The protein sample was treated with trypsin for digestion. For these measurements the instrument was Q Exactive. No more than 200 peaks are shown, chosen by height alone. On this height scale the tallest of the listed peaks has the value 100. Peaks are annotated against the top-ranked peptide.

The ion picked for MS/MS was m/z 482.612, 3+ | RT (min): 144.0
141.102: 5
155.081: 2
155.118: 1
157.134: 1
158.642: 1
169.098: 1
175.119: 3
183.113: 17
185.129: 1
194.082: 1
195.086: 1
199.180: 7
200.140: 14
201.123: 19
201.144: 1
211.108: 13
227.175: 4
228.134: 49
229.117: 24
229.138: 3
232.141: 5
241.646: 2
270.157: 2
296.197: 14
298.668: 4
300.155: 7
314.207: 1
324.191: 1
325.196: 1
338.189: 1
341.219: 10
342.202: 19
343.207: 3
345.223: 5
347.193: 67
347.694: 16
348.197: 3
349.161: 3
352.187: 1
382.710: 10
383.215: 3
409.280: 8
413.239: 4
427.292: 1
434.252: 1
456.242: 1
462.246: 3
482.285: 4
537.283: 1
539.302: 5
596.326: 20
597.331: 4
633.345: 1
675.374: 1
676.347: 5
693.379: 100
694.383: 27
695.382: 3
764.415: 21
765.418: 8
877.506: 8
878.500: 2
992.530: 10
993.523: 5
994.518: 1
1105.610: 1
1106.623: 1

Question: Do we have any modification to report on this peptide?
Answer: None to report.

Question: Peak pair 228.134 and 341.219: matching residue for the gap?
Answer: Spacing 113.085 -> leucine or isoleucine (L/I), residue mass 113.084.

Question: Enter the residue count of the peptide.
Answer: Residue count: 14.

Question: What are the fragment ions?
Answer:
141.102 int(AP-CO)
155.081 int(PG)
157.134 int(LA-CO)
169.098 int(AP)
175.119 y(1)
185.129 int(LA)
195.086 int(GH)
199.180 int(LL-CO)
200.140 a(2)
201.123 int(LD-CO)
201.144 a(2) isotope
211.108 b(2)-NH3
227.175 int(LL)
228.134 b(2)
229.117 int(LD)
229.138 b(2) isotope
232.141 y(2)
241.646 y(4)++
270.157 y(5)++
298.668 y(6)++
300.155 int(DLA)
324.191 b(3)-NH3
341.219 b(3)
342.202 int(LLD)
343.207 int(LLD) isotope
345.223 y(3)
347.193 y(7)++
347.694 y(7)++ isotope
348.197 y(7)++ 2nd isotope
349.161 int(PGGH)
382.710 y(8)++
383.215 y(8)++ isotope
413.239 int(LDLA)
456.242 int(NLLD)
462.246 int(PGGHL)
539.302 y(5)
596.326 y(6)
597.331 y(6) isotope
676.347 y(7)-NH3
693.379 y(7)
694.383 y(7) isotope
695.382 y(7) 2nd isotope
764.415 y(8)
765.418 y(8) isotope
877.506 y(9)
992.530 y(10)
1105.610 y(11)

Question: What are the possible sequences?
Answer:
* LNLLDLAPGGHLGR (99%)

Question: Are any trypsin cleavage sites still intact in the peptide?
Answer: No.